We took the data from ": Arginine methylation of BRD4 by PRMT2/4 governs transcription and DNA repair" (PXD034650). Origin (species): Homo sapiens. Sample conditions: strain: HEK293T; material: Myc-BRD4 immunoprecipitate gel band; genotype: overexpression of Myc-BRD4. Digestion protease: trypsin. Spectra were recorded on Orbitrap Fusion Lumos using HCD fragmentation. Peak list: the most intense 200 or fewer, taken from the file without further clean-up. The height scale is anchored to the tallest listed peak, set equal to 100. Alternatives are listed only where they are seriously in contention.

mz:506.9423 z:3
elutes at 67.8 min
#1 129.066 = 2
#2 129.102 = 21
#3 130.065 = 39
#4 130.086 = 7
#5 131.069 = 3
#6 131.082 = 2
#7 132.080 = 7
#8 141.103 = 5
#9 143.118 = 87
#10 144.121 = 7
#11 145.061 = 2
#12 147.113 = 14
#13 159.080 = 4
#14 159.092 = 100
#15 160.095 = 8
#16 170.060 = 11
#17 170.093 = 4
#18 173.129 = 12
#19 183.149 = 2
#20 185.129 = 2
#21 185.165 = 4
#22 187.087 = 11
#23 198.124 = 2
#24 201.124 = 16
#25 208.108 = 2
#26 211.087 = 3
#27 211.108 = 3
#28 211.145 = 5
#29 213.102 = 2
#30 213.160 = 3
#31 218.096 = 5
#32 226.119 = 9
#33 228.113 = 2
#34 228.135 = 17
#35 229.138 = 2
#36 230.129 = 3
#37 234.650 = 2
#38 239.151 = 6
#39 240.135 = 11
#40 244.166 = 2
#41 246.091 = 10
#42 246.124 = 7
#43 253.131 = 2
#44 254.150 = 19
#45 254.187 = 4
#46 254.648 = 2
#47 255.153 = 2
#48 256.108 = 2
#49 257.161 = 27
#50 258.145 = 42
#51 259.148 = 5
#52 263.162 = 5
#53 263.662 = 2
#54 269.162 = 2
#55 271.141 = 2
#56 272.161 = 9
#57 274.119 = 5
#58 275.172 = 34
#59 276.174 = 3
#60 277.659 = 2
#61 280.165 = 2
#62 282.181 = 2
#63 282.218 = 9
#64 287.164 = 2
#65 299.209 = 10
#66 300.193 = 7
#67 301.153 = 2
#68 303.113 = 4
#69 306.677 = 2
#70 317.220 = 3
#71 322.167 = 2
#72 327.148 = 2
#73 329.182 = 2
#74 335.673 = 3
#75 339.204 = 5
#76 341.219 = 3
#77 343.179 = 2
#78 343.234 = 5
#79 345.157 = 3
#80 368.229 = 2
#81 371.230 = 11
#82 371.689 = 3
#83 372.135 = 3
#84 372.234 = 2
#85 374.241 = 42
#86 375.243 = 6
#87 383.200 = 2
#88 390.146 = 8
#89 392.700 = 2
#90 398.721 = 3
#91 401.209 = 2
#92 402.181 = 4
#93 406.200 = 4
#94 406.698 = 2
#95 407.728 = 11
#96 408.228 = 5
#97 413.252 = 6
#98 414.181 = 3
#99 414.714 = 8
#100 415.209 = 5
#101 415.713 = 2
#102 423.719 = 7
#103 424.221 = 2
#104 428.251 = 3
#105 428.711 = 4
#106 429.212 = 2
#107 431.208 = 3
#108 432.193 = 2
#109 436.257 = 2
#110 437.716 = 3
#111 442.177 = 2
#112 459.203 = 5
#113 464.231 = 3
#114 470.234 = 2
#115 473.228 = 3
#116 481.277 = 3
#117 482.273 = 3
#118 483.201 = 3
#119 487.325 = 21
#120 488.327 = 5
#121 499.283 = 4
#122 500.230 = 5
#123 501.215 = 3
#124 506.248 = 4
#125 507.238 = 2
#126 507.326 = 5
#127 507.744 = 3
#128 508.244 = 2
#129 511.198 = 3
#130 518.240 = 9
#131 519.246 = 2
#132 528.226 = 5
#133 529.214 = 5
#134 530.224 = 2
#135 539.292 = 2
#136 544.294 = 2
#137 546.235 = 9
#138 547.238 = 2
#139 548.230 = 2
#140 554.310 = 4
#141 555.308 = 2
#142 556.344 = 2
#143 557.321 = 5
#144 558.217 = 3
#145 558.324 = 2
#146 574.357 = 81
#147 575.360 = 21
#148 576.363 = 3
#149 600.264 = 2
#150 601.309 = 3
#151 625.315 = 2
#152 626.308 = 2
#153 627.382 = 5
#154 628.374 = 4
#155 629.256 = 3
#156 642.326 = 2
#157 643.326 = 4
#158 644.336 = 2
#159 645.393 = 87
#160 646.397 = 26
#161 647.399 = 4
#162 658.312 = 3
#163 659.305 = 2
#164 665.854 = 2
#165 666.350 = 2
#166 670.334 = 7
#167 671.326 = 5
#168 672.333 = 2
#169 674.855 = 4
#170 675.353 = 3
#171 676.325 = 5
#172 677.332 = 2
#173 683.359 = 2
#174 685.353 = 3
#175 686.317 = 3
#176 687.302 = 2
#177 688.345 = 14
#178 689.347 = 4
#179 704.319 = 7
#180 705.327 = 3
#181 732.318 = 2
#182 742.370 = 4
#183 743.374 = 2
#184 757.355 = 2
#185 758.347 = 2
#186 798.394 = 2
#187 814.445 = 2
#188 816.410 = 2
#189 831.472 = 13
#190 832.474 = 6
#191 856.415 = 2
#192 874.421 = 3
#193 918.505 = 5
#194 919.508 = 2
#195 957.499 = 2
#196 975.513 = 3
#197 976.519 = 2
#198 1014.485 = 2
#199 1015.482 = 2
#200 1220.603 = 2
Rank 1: [Carbamidomethyl]-IKNMGSWASLVQK
Estimated probability: 0.70
Next best: IK[Carbamidomethyl]NMGSWASLVQK (prob. 0.15); none of these (prob. 0.15)
Measured neutral mass: 1517.805 Da
Peak annotations for the first candidate:
m/z 129.102: y1-H2O+
m/z 130.086: y1-NH3+
m/z 141.103: b2-H2O++
m/z 143.118: a1+
m/z 144.121: a1+ isotope
m/z 145.061: GS internal
m/z 147.113: y1+
m/z 159.092: imm. W
m/z 160.095: imm. W isotope
m/z 173.129: SL-CO internal
m/z 185.165: LV-CO internal
m/z 198.124: b3-H2O++
m/z 201.124: SL internal
m/z 213.160: LV internal
m/z 218.096: NM-CO internal
m/z 228.135: VQ internal
m/z 229.138: VQ internal isotope
m/z 244.166: y4++
m/z 246.091: NM internal
m/z 246.124: SW-CO internal
m/z 254.150: ASL-H2O internal
m/z 255.153: ASL-H2O internal isotope
m/z 256.108: SW-H2O internal
m/z 257.161: y2-H2O+
m/z 258.145: y2-NH3+
m/z 259.148: y2-NH3+ isotope
m/z 272.161: ASL internal
m/z 274.119: SW internal
m/z 275.172: y2+
m/z 276.174: y2+ isotope
m/z 282.181: b2-NH3+
m/z 299.209: b2+
m/z 300.193: SLV internal
m/z 303.113: NMG internal
m/z 327.148: SWA-H2O internal
m/z 335.673: b6-H2O++
m/z 341.219: LVQ internal
m/z 345.157: SWA internal
m/z 371.230: ASLV internal
m/z 372.234: ASLV internal isotope
m/z 374.241: y3+
m/z 375.243: y3+ isotope
m/z 390.146: NMGS internal
m/z 402.181: GSWA internal
m/z 407.728: y7-NH3++
m/z 408.228: y7-NH3++ isotope
m/z 413.252: b3+
m/z 428.251: SLVQ internal
m/z 428.711: b7-H2O++
m/z 429.212: b7-H2O++ isotope
m/z 431.208: KNMG internal
m/z 437.716: b7++
m/z 464.231: b8-H2O++
m/z 487.325: y4+
m/z 488.327: y4+ isotope
m/z 544.294: b4+
m/z 556.344: y5-H2O+
m/z 574.357: y5+
m/z 575.360: y5+ isotope
m/z 576.363: y5+ 2nd isotope
m/z 601.309: b5+
m/z 627.382: y6-H2O+
m/z 645.393: y6+
m/z 646.397: y6+ isotope
m/z 647.399: y6+ 2nd isotope
m/z 665.854: y12-H2O++
m/z 666.350: y12-NH3++
m/z 670.334: b6-H2O+
m/z 674.855: y12++
m/z 675.353: y12++ isotope
m/z 688.345: b6+
m/z 689.347: b6+ isotope
m/z 814.445: y7-NH3+
m/z 831.472: y7+
m/z 832.474: y7+ isotope
m/z 856.415: b7-H2O+
m/z 874.421: b7+
m/z 918.505: y8+
m/z 919.508: y8+ isotope
m/z 1014.485: b9-H2O+
m/z 1015.482: b9-H2O+ isotope
m/z 1220.603: y11+